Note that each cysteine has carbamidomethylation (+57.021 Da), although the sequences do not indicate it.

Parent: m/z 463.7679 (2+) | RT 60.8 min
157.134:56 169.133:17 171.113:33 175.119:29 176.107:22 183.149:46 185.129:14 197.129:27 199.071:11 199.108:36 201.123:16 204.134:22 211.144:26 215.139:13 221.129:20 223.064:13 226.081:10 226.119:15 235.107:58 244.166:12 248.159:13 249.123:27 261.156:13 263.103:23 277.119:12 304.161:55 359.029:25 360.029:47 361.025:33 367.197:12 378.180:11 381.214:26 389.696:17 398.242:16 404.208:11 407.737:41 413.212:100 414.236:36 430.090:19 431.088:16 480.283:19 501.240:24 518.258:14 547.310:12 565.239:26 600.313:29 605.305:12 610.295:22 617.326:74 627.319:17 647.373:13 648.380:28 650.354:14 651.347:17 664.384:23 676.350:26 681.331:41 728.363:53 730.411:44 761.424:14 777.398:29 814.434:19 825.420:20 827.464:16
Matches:
#1 VPIVVDER, probability 99%
Modified residues: none
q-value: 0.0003
Organism: Aquifex aeolicus
Measured neutral mass: 925.521 Da
Order taken from the database: V5-D6
Ions assigned: 175.119 y1 +R, 304.161 y2 +E, 518.258 y4 +VD, 617.326 y5 +V, 730.411 y6 +I, 827.464 y7 +P, 414.236 y7++, 197.129 b2 +VP, 169.133 a2

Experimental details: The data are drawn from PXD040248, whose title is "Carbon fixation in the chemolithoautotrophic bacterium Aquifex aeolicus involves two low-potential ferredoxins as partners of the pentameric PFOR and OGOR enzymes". Sample origin: Aquifex aeolicus. Sample details: strain: VF5; material: cells; medium: SME mineral medium with thiosulfate under H2/CO2; time: late exponential phase; extract: total protein extract (5% SDS), S-Trap digestion. Peptides were generated by digestion with trypsin. Mass spectrometer: Q Exactive. Fragmentation method: HCD.